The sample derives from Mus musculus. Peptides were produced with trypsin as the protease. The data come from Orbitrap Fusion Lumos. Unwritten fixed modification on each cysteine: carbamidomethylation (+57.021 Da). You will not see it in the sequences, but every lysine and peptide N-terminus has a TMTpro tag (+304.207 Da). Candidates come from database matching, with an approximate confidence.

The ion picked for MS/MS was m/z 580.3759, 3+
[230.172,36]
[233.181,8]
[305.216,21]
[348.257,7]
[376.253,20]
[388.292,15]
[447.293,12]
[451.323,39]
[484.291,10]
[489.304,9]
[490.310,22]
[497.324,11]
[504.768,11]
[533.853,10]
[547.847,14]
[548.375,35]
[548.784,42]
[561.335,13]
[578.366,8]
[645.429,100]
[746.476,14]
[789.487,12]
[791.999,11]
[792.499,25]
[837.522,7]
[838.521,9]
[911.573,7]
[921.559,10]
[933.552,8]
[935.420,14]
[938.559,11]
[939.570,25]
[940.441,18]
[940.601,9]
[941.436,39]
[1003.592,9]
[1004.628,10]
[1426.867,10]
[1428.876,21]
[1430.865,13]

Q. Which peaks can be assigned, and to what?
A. y1 = 451.323; y2 = 548.375; y3 = 645.429; y4 = 746.476; b1 = 376.253; b2 = 447.293; b3 = 561.335; b4^2+ = 497.324; b5^2+ = 547.847; a1 = 348.257; tag ion = 305.216

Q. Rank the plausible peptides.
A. {"AANKTPPK": "99%"}

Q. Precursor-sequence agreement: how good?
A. Error +7.8 ppm vs. calculated m/z 580.3714.

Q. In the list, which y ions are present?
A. y1, y2, y3 and y4.